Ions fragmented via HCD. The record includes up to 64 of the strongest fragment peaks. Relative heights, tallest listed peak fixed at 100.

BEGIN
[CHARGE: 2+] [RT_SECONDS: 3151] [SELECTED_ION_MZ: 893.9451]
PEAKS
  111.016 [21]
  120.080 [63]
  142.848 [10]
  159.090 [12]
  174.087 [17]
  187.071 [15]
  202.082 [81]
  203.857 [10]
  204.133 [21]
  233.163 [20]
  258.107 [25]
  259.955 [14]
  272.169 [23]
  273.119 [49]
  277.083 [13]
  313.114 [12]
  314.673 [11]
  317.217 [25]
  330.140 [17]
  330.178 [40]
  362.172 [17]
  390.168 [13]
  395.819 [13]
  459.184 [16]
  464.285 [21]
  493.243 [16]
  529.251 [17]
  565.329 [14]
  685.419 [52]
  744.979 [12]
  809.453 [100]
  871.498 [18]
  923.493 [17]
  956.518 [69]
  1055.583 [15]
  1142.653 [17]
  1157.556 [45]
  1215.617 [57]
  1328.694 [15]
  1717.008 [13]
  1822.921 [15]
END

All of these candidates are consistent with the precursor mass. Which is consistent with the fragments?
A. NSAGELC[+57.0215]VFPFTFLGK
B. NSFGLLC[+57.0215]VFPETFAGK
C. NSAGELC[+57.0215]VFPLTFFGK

Candidate A: NSAGELC[+57.0215]VFPFTFLGK. b and y ions that find a matching peak: 13 for A, 2 for B and 10 for C.

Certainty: near certain
Fragment assignments: 120.080: immonium F, 174.087: a2, 187.071: GE internal, 202.082: b2, 204.133: y2, 258.107: AGE internal, 273.119: b3, 313.114: b4-NH3, 317.217: y3, 330.140: b4, 459.184: b5, 464.285: y4, 493.243: FPFT internal, 565.329: y5, 809.453: y7, 956.518: y8, 1055.583: y9, 1215.617: y10, 1328.694: y11